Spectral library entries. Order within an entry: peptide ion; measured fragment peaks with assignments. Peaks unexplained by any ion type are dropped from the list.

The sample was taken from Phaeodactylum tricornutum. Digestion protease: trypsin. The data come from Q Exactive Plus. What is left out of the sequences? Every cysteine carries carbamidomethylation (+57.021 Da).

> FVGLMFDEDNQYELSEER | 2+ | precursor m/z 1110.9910
171.112 : 119 "GL internal"
175.119 : 330 "y1"
201.123 : 53 "LS internal"
219.149 : 524 "a2"
247.143 : 381 "b2"
251.120 : 84 "MF-28 internal"
263.102 : 52 "FD internal"
270.181 : 122 "VGL internal"
279.115 : 79 "MF internal"
302.153 : 139 "GLM internal"
304.164 : 999 "b3"
389.254 : 313 "a4"
394.143 : 57 "MFD internal"
417.249 : 162 "b4"
433.206 : 119 "y3"
449.218 : 70 "GLMF internal"
520.234 : 393 "y4"
633.320 : 319 "y5"
762.361 : 300 "y6"
925.422 : 290 "y7"
1053.477 : 121 "y8"
1167.524 : 389 "y9"
1282.554 : 233 "y10"
1393.589 : 66 "y11-18"
1394.591 : 70 "y11-18 iso1"
1411.597 : 324 "y11"
1509.606 : 61 "y12-17"
1526.618 : 487 "y12"
1656.682 : 64 "y13-17"
1673.692 : 586 "y13"
1804.728 : 417 "y14"
1974.840 : 142 "y16"
Confidence in the match: 0.99

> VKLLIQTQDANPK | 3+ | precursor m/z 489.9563
129.102 : 999 "y1-18"
130.086 : 138 "y1-17"
147.113 : 241 "y1"
226.155 : 131 "y2-18"
228.170 : 111 "b2"
244.165 : 564 "y2"
355.270 : 85 "KLL internal"
358.209 : 96 "y3"
429.247 : 143 "y4"
454.339 : 87 "b4"
544.272 : 260 "y5"
655.304 : 139 "y6-17"
672.330 : 121 "y6"
773.379 : 177 "y7"
Confidence in the match: 0.99

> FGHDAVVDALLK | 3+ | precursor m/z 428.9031
110.071 : 492 "imm(H)"
120.081 : 928 "imm(F)"
129.102 : 535 "y1-18"
130.086 : 296 "y1-17"
147.112 : 644 "y1"
159.076 : 157 "DA-28 internal"
185.128 : 144 "AL internal"
187.071 : 357 "DA internal"
195.087 : 134 "GH internal"
215.102 : 196 "VD internal"
253.092 : 206 "HD internal"
260.196 : 699 "y2"
286.139 : 427 "DAV internal"
300.153 : 999 "DAL internal"
310.113 : 191 "GHD internal"
342.155 : 185 "b3"
373.280 : 223 "y3"
381.151 : 226 "GHDA internal"
399.222 : 126 "VDAL internal"
444.317 : 337 "y4"
457.182 : 368 "b4"
500.224 : 201 "a5"
528.219 : 748 "b5"
559.343 : 626 "y5"
599.292 : 180 "a6"
627.286 : 511 "b6"
658.411 : 270 "y6"
Confidence in the match: 0.99